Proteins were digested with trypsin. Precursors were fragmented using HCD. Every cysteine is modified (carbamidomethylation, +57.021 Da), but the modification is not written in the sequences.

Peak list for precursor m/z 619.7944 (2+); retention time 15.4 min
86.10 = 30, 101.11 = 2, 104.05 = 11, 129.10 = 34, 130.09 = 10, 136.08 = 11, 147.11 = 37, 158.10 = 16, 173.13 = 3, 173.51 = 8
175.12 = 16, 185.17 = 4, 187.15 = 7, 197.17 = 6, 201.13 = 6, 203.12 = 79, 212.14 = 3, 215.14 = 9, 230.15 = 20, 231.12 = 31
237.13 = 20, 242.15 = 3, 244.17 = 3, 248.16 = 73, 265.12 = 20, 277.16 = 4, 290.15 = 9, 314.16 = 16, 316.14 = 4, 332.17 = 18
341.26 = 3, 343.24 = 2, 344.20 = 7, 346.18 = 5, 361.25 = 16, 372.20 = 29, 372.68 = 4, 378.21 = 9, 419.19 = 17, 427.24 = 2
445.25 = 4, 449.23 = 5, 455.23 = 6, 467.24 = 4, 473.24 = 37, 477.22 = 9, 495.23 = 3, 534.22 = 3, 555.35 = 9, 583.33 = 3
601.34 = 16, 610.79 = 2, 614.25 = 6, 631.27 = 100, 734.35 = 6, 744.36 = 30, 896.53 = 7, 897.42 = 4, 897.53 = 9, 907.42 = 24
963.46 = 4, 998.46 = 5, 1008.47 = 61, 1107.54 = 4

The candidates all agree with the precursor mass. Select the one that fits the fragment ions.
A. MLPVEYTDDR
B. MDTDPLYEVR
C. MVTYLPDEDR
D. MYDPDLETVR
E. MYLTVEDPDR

C, peptide MVTYLPDEDR. Count of matched b and y ions: 3 for A, 2 for B, 14 for C, 2 for D and 5 for E.

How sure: 99%
Peak annotations: 86.10 imm. L/I; 104.05 imm. M; 136.08 imm. Y; 173.13 internal VT-CO; 175.12 y(1); 201.13 internal VT; 203.12 a(2); 231.12 b(2); 237.13 internal TY-CO; 265.12 internal TY; 277.16 internal YL; 290.15 y(2); 314.16 b(3)-H2O; 316.14 y(5)++; 332.17 b(3); 372.68 y(6)++; 378.21 internal TYL; 419.19 y(3); 467.24 a(4); 477.22 b(4)-H2O; 495.23 b(4); 534.22 y(4); 610.79 p-H2O++; 614.25 y(5)-NH3; 631.27 y(5); 744.36 y(6); 907.42 y(7); 1008.47 y(8); 1107.54 y(9)